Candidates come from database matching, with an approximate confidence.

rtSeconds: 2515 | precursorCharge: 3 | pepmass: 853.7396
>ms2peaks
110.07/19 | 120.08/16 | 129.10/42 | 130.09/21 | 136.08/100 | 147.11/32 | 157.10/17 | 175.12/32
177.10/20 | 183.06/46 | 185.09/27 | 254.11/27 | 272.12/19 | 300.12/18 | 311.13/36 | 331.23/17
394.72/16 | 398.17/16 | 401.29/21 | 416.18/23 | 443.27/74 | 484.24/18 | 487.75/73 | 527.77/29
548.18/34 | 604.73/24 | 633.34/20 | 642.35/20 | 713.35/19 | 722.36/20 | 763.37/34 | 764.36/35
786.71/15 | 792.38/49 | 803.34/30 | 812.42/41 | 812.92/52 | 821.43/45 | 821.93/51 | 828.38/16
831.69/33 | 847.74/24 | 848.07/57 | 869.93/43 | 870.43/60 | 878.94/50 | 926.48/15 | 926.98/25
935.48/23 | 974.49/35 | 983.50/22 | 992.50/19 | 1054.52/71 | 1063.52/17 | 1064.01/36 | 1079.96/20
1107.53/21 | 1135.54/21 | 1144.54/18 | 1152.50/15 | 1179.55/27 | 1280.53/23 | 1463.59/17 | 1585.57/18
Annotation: 175.12 y1, 401.29 y3, 443.27 y7²⁺, 642.35 y11²⁺, 722.36 y12²⁺, 821.43 y14²⁺, 878.94 y15²⁺, 935.48 y16²⁺, 992.50 y17²⁺, 1144.54 y20²⁺, 763.37 y20³⁺, 792.38 y21³⁺, 185.09 b2, 272.12 b3, 416.18 b5, 803.34 b8, 1079.96 b20²⁺, 633.34 y11-H2O²⁺, 713.35 y12-H2O²⁺, 812.42 y14-H2O²⁺, 869.93 y15-H2O²⁺, 870.43 y15-NH3²⁺, 926.48 y16-H2O²⁺, 926.98 y16-NH3²⁺, 983.50 y17-H2O²⁺, 1063.52 y18-H2O²⁺, 1064.01 y18-NH3²⁺, 1107.53 y19-NH3²⁺, 1135.54 y20-H2O²⁺, 1179.55 y21-NH3²⁺, 254.11 b3-H2O, 311.13 b4-H2O, 398.17 b5-H2O, 157.10 a2, 847.74 parent-H2O³⁺, 848.07 parent-NH3³⁺, 812.92 y14-H2O²⁺ isotope, 821.93 y14²⁺ isotope
Candidate: (+27.99)-GVSGSC(+57.02)NIDVVC(+57.02)PEGDGRRDIIR - probable
Matched intensity: 59% | Cleavages seen: 12 of 22 | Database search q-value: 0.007 | Source protein: Protease 1 (P15636) | Neutral mass: 2558.197 Da | Residues whose order the peaks leave open: G1-V2, G4-S5, P13-D16, G17-D20

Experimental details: Sample origin: Homo sapiens. The sample: material: right atrium biopsy; clinical group: mitral valve regurgitation; fraction: 4. Enzyme: trypsin. Spectra from Q Exactive, fragmentation method HCD.